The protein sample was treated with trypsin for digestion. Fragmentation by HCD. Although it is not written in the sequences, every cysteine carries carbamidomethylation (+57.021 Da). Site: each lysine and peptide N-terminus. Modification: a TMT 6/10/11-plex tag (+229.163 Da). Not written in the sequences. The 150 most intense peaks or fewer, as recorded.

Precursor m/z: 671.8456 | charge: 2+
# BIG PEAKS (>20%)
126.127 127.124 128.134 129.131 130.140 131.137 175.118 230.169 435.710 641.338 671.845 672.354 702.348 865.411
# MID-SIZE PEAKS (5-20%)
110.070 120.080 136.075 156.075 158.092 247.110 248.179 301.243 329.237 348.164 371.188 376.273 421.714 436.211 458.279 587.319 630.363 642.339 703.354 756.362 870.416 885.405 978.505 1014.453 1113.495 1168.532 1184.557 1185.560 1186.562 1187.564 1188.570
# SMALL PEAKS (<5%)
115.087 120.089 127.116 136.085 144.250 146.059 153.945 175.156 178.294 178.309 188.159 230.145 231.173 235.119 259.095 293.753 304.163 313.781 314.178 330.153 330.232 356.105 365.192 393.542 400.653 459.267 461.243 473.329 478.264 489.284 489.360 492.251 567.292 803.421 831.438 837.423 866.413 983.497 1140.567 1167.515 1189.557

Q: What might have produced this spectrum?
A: VEEDYLW[Trp->Kynurenin]R (90%)

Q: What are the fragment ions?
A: 671.845: precursor^2+, 702.348: b4, 230.169: whole tag, 131.137: reporter ion, 130.140: reporter ion, 127.124: reporter ion, 129.131: reporter ion, 126.127: reporter ion, 641.338: y4, 128.134: reporter ion, 175.118: y1, 865.411: b5, 329.237: b1, 136.075: Y immonium, 1014.453: y7, 703.354: b4 13C, 301.243: a1, 348.164: y2-NH3, 458.279: b2, 756.362: y5, 587.319: b3, 158.092: y1-NH3, 642.339: y4 13C, 885.405: y6, 365.192: y2, 866.413: b5 13C, 304.163: internal LW[Trp->Kynurenin], 461.243: y3-NH3, 231.173: whole tag 13C